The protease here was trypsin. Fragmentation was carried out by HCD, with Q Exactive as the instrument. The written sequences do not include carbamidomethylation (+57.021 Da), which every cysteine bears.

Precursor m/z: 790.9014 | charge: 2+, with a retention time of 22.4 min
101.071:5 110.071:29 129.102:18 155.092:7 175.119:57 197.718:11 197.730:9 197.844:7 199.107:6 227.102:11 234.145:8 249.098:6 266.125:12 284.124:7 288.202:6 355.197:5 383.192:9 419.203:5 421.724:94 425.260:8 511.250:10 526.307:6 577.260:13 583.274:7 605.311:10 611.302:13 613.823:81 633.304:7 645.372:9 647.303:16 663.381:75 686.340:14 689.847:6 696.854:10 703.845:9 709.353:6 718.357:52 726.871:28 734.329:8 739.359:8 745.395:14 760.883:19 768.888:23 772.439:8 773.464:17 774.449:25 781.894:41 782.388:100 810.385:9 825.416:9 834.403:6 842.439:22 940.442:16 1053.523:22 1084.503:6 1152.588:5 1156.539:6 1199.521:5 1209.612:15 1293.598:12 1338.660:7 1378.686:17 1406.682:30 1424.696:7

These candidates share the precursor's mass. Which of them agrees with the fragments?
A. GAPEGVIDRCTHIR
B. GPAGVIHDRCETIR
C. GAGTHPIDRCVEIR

Candidate A.

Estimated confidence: 99%
Ions assigned: a2 at 101.071 | immonium H at 110.071 | y1 at 175.119 | internal PE-CO at 199.107 | internal PE at 227.102 | internal PEG at 284.124 | y2 at 288.202 | internal PEGV at 383.192 | y3 at 425.260 | b6 at 511.250 | y4 at 526.307 | y10-NH3++ at 605.311 | internal PEGVID at 611.302 | y10++ at 613.823 | b12++ at 647.303 | y5 at 686.340 | b13++ at 703.845 | y12-NH3++ at 718.357 | y12++ at 726.871 | b8 at 739.359 | prec-H2O++ at 781.894 | prec-NH3++ at 782.388 | y6-NH3 at 825.416 | y6 at 842.439 | y7-NH3 at 940.442 | y8-NH3 at 1053.523 | y9-NH3 at 1152.588 | b11 at 1156.539 | y10-NH3 at 1209.612 | b12 at 1293.598 | y11-NH3 at 1338.660 | a13 at 1378.686 | b13 at 1406.682